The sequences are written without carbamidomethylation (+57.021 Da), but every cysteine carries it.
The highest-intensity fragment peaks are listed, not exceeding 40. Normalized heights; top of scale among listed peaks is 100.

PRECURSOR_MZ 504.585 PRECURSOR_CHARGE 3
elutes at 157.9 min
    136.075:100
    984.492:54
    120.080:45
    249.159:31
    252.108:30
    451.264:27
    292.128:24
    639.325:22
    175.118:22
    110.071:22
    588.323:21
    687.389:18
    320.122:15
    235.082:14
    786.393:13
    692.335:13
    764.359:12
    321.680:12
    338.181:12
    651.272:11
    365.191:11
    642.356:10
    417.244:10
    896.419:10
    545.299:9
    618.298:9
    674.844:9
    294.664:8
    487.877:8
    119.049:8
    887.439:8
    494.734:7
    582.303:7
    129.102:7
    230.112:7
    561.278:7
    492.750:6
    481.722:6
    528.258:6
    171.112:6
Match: YLNHPTFGMLYR (prob. 0.99)
PTMs: none; Monoisotopic mass: 1510.7391 Da; Explained intensity: 65%; Cleavages seen: 11 of 11; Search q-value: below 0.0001; Stretches of unproven order: none
Ion assignments:
110.071 → immonium H
120.080 → immonium F
136.075 → immonium Y
175.118 → y1
249.159 → a2
252.108 → int(NH)
338.181 → y2
365.191 → int(LNH)
451.264 → y3
492.750 → y8++
528.258 → b4
561.278 → y9++
582.303 → y4
618.298 → y10++
639.325 → y5
674.844 → y11++
786.393 → y6
887.439 → y7
984.492 → y8

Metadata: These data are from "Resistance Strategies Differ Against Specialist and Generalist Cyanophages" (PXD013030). Sample conditions: organism: Synechococcus; treatment: cyanophage infection. The protein sample was treated with trypsin for digestion. Precursors were fragmented using HCD; instrument: Q Exactive.